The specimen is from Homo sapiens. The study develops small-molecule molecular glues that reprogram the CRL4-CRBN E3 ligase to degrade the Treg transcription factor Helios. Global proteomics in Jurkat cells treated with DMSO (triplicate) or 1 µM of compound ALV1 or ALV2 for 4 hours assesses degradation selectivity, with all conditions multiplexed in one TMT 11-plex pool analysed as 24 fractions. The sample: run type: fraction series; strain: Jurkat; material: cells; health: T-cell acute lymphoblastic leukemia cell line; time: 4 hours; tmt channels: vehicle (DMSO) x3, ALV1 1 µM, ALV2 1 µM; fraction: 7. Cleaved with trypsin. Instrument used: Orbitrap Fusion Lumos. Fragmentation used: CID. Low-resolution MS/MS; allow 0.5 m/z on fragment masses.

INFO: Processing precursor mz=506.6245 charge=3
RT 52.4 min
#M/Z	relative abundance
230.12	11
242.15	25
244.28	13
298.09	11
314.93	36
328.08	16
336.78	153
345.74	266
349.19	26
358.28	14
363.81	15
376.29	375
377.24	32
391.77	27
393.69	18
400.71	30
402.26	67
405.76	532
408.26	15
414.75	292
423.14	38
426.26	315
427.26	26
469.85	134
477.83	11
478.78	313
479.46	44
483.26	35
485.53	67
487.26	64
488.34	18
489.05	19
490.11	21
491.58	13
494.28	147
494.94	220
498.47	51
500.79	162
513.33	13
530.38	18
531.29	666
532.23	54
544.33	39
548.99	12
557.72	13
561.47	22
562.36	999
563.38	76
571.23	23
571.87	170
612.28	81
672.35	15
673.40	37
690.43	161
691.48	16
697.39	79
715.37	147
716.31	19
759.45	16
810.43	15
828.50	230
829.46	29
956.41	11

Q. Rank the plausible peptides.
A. [+229.1629]-DSVPSLQGEK[+229.1629] (99%)

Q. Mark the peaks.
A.
| m/z | ion |
|---|---|
| 345.74 | y4++ |
| 349.19 | b5-H2O++ |
| 376.29 | y1 |
| 377.24 | y1 iso1 |
| 402.26 | y5++ |
| 405.76 | b6-H2O++ |
| 414.75 | b6++ |
| 469.85 | b7-H2O++ |
| 478.78 | b7++ |
| 487.26 | y2-H2O |
| 488.34 | y2-H2O iso1 |
| 494.28 | y7++ |
| 498.47 | b8-H2O++ |
| 500.79 | precursor-H2O+++ |
| 531.29 | b3 |
| 532.23 | b3 iso1 |
| 562.36 | y3 |
| 563.38 | y3 iso1 |
| 571.87 | b9++ |
| 673.40 | y4-NH3 |
| 690.43 | y4 |
| 691.48 | y4 iso1 |
| 697.39 | b5-H2O |
| 715.37 | b5 |
| 716.31 | b5 iso1 |
| 828.50 | b6 |
| 829.46 | b6 iso1 |

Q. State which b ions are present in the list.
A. b3, b5, b6, b7 and b9.